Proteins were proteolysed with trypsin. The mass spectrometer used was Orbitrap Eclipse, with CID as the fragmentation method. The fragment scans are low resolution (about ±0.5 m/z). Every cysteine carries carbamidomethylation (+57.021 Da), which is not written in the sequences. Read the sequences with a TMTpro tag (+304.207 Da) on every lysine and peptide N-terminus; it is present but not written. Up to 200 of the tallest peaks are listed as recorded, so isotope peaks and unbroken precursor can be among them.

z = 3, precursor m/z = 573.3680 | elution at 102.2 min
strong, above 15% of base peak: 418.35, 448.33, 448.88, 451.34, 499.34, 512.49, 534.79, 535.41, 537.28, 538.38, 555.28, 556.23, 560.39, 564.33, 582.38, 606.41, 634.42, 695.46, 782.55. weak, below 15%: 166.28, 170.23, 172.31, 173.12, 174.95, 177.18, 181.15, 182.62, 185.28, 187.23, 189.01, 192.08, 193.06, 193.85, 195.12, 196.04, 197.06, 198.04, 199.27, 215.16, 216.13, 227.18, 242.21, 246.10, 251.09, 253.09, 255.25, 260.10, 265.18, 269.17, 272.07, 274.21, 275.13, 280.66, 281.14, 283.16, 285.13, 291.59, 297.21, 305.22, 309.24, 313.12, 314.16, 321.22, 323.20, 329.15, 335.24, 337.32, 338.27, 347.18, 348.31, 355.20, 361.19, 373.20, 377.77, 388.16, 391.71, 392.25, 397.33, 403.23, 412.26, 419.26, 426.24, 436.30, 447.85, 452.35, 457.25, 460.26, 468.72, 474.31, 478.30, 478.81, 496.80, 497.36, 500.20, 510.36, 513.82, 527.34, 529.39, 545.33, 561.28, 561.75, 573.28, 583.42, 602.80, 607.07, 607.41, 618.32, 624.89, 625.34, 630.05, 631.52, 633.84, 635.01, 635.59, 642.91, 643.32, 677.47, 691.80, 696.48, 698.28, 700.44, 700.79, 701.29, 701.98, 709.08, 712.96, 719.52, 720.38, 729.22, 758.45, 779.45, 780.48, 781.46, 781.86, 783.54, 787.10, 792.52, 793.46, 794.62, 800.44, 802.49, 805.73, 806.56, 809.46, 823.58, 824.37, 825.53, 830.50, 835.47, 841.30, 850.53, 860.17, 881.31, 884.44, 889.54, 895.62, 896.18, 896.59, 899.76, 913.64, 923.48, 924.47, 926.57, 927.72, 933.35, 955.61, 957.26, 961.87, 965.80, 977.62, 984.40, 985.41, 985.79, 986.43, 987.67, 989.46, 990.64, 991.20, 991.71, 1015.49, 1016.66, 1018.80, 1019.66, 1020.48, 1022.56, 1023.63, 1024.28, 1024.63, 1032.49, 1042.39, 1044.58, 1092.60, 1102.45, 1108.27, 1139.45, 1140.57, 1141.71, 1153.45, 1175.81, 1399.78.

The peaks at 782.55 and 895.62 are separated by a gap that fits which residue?
Spacing 113.07 -> leucine or isoleucine (L/I), residue mass 113.08.

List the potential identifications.
LPGPLLQLMK (99%)

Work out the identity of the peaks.
582.38: y2, 512.49: b7²⁺, 448.33: b6²⁺, 451.34: y1, 634.42: b9²⁺, 418.35: b1, 564.33: y2-H2O, 695.46: y3, 782.55: b5, 391.71: b5²⁺, 583.42: y2 iso1, 452.35: y1 iso1, 895.62: b6, 497.36: b2-H2O, 412.26: y4²⁺, 468.72: y5²⁺, 823.58: y4, 419.26: b1 iso1, 783.54: b5 iso1, 1023.63: b7, 696.48: y3 iso1, 677.47: y3-H2O

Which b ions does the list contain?
b1, b5, b6, b7 and b9.